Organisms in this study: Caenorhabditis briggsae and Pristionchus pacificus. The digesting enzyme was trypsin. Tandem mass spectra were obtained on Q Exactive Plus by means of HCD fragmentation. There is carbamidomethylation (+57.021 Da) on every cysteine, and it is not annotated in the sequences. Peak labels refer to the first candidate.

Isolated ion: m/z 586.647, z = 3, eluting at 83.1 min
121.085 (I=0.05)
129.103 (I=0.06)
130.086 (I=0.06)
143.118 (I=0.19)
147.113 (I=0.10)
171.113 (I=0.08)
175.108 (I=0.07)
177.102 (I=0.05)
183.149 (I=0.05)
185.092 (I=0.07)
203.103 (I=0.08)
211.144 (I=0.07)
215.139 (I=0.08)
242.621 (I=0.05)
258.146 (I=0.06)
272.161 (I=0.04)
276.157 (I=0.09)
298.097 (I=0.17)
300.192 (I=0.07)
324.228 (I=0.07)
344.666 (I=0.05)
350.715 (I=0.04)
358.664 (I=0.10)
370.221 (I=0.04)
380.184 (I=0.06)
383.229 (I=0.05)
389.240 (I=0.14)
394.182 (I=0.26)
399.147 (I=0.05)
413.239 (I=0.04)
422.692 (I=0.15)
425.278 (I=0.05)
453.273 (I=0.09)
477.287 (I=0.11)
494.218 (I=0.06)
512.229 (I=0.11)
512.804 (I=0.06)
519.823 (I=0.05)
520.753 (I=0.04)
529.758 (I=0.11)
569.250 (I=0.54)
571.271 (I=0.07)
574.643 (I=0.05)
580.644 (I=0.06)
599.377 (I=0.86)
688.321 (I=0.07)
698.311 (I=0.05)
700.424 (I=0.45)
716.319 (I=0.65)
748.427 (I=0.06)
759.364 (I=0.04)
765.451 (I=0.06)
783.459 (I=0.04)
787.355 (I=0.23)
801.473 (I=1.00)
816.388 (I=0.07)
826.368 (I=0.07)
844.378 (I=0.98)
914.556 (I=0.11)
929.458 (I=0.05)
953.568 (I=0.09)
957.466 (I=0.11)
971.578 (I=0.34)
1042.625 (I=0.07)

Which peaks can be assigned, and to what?
129.103 (y1-H2O); 130.086 (y1-NH3); 143.118 (internal IG-CO); 147.113 (y1); 171.113 (internal IG); 175.108 (internal TT-CO); 183.149 (internal PL-CO); 185.092 (internal TT-H2O); 203.103 (internal TT); 211.144 (internal PL); 215.139 (internal TI); 258.146 (y2-H2O); 272.161 (internal TIG); 276.157 (y2); 298.097 (b2); 300.192 (y5++); 324.228 (internal PLL); 350.715 (y6++); 358.664 (b6++); 389.240 (y3); 394.182 (b7++); 399.147 (b3); 413.239 (internal LTTP); 422.692 (b8++); 425.278 (internal TPLL); 453.273 (internal PLLE); 477.287 (y9-H2O++); 494.218 (b4-H2O); 512.229 (b4); 512.804 (y10-H2O++); 520.753 (b10-H2O++); 529.758 (b10++); 569.250 (b5); 571.271 (b11-H2O++); 580.644 (precursor-H2O+++); 599.377 (y5); 688.321 (a6); 698.311 (b6-H2O); 700.424 (y6); 716.319 (b6); 759.364 (a7); 783.459 (y7-H2O); 787.355 (b7); 801.473 (y7); 816.388 (a8); 826.368 (b8-H2O); 844.378 (b8); 914.556 (y8); 953.568 (y9-H2O); 957.466 (b9); 971.578 (y9)

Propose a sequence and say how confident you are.
HCTIGFAGLTTPLLEK
Probability: 0.99

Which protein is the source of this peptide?
Vit-6 (WBGene00278499, A0A2A6BXK3, Pristionchus pacificus), residues 1187 to 1202; it is shared, with other genes numbering 1.